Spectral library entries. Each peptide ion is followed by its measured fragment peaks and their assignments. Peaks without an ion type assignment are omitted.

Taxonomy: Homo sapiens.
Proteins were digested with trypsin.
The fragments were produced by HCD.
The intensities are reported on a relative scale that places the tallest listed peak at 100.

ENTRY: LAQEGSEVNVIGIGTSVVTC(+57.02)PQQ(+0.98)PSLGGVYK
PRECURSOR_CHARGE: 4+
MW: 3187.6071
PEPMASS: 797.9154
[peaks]
101.072 : 7 "immonium Q"
102.056 : 12 "immonium E"
129.103 : 14 "y1-H2O"
130.087 : 6 "y1-NH3"
133.044 : 22 "immonium C(cam)"
136.076 : 18 "immonium Y"
143.119 : 12 "int IG-CO"
147.114 : 23 "y1"
171.114 : 13 "int IG"
173.130 : 22 "int VT-CO"
201.124 : 17 "int VT"
214.119 : 7 "int VN"
226.120 : 26 "int PQ"
228.135 : 13 "int GIG"
310.177 : 13 "y2"
313.189 : 6 "b3"
355.163 : 24 "int PQQ(+0.98)"
410.732 : 13 "y8++"
442.232 : 6 "b4"
523.288 : 7 "y5"
587.813 : 43 "y11++"
667.830 : 22 "y12++"
723.402 : 14 "y7"
814.391 : 13 "b8"
820.462 : 100 "y8"
928.431 : 20 "b9"
949.504 : 22 "y9"
1027.506 : 36 "b10"
1140.580 : 13 "b11"
1174.621 : 44 "y11"
1197.610 : 13 "b12"
1334.622 : 6 "y12"
Confidence in the match: fairly high, 90%
Could also be: LAQEGSEVNVIGIGTSVVTC(+57.02)PQ(+0.98)QPSLGGVYK [very low, 5%]

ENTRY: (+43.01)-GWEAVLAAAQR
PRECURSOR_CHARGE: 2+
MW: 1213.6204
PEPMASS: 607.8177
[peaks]
159.092 : 92 "immonium W"
175.119 : 39 "y1"
286.152 : 11 "y2-NH3"
287.114 : 69 "b2"
316.129 : 15 "int WE"
374.215 : 18 "y3"
387.168 : 8 "int WEA"
416.156 : 100 "b3"
445.251 : 35 "y4"
487.193 : 63 "b4"
516.288 : 68 "y5"
629.372 : 92 "y6"
728.440 : 62 "y7"
799.479 : 60 "y8"
910.515 : 8 "y9-H2O"
928.526 : 34 "y9"
Confidence in the match: high, 99%

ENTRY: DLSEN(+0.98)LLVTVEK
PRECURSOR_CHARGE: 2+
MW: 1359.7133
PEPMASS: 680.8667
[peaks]
129.104 : 17 "y1-H2O"
130.088 : 5 "y1-NH3"
147.115 : 8 "y1"
189.088 : 7 "int SE-CO"
199.074 : 4 "int SE-H2O"
201.125 : 100 "a2"
217.084 : 18 "int SE"
229.120 : 36 "b2"
258.147 : 10 "y2-H2O"
276.159 : 7 "y2"
298.144 : 6 "b3-H2O"
427.184 : 6 "b4-H2O"
476.280 : 35 "y4"
575.345 : 18 "y5"
688.433 : 32 "y6"
916.545 : 44 "y8"
1132.625 : 41 "y10"
Confidence in the match: high, 99%

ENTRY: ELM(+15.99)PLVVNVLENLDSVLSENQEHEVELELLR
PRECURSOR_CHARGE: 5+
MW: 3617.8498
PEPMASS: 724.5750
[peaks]
186.123 : 4 "int VN-CO"
214.118 : 8 "int VN"
215.139 : 4 "a2"
243.133 : 6 "b2"
244.093 : 3 "int EN"
313.187 : 3 "int VVN"
357.175 : 7 "int LEN"
372.158 : 18 "b3-H2O"
390.168 : 9 "b3"
401.286 : 4 "y3"
472.204 : 3 "int ENLD"
523.323 : 4 "int PLVVN"
530.329 : 5 "y4"
575.615 : 4 "y14+++"
582.294 : 7 "b5-H2O"
600.307 : 6 "b5"
613.312 : 11 "y15+++"
622.393 : 4 "int PLVVNV"
643.412 : 4 "y5"
681.361 : 12 "b6-H2O"
699.373 : 31 "b6"
754.887 : 16 "y12++"
772.462 : 5 "y6"
780.435 : 4 "b7-H2O"
798.438 : 13 "b7"
810.401 : 3 "y13-H2O++"
819.407 : 20 "y13++"
862.924 : 100 "y14++"
870.103 : 11 "y22+++"
910.461 : 4 "y15-H2O++"
910.964 : 7 "y15-NH3++"
912.485 : 17 "b8"
919.466 : 78 "y15++"
968.997 : 7 "y16++"
993.541 : 4 "b9-H2O"
1000.571 : 3 "y8"
1011.553 : 11 "b9"
1012.525 : 17 "y17++"
1061.525 : 3 "y18-NH3++"
1070.029 : 22 "y18++"
1126.566 : 5 "y19++"
1137.627 : 3 "y9"
1183.587 : 7 "y20++"
1248.106 : 3 "y21++"
1304.671 : 4 "y22++"
Confidence in the match: high, 99%